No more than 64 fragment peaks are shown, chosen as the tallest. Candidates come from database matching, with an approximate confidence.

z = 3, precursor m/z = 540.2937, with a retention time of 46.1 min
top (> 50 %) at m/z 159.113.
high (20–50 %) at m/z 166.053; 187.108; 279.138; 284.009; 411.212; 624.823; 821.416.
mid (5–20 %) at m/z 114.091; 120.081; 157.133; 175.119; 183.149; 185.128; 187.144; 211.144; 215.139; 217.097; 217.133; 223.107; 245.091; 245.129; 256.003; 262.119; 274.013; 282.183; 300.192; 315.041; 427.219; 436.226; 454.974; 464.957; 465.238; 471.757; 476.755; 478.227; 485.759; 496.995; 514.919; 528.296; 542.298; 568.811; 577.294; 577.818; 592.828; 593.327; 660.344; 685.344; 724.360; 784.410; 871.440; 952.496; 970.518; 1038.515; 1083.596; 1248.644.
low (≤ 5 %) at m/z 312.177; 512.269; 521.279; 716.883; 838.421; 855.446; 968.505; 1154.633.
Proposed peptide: SVIAPLAEHHVSVLM[Oxidation]
Posterior probability: 0.99
Next best: none
PTMs: oxidation on M15; Elemental formula: C72H119N19O21S; Calculated monoisotopic mass: 1617.8549 Da; Intensity explained: 43%; Bonds covered: 8 of 14; Source protein: Cytosolic arginine sensor for mTORC1 subunit 1 (CASTOR1, Q8WTX7); Residues: 100-114; Order taken from the database: S1-V2, P5-L6, A7-E8, H9-V11, S12-V13
Ions assigned:
mz,ion
166.053,y1
279.138,y2
465.238,y4
838.421,y7
1038.515,y9
1248.644,y11
624.823,y11++
660.344,y12++
716.883,y13++
187.108,b2
300.192,b3
1154.633,b11
577.818,b11++
215.139,y2-CH4SO
592.828,y11-CH4SO++
282.183,b3-H2O
568.811,b11-H2O++
159.113,a2
685.344,internal PLAEHH
593.327,y11-CH4SO++ 13C

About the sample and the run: The sample under study is from Homo sapiens. Fragmentation method: HCD.